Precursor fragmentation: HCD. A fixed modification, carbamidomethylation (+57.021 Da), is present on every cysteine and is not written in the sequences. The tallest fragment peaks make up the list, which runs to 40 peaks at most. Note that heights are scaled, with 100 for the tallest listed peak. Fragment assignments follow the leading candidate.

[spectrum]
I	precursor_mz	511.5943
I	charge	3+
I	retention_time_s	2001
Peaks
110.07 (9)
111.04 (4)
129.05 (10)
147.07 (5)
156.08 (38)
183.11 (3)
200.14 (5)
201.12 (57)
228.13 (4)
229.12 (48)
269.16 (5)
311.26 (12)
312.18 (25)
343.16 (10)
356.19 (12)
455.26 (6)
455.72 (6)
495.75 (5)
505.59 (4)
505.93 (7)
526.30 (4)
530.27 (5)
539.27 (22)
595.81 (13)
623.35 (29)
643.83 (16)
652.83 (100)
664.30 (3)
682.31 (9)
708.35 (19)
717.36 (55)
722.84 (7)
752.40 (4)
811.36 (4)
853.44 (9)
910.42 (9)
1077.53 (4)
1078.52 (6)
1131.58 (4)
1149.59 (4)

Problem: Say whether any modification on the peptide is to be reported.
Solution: Modifications to report: none.

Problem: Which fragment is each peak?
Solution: 156.08 = y1 | 269.16 = y2 | 356.19 = y3 | 455.26 = y4 | 228.13 = y4^2+ | 526.30 = y5 | 623.35 = y6 | 312.18 = y6^2+ | 752.40 = y7 | 853.44 = y8 | 495.75 = y9^2+ | 1077.53 = y10 | 539.27 = y10^2+ | 595.81 = y11^2+ | 652.83 = y12^2+ | 717.36 = y13^2+ | 229.12 = b2 | 343.16 = b3 | 910.42 = b8 | 455.72 = b8^2+ | 1078.52 = b10 | 530.27 = y10-H2O^2+ | 643.83 = y12-H2O^2+ | 708.35 = y13-H2O^2+ | 201.12 = a2 | 505.59 = parent-H2O^3+ | 110.07 = Imm-H

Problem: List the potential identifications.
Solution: VENISHTEPAVSLH
Certainty: very strong, 99%

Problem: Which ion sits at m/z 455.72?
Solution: mz=455.72; ion=b8^2+; description=the first 8 residues (VENISHTE), charge 2+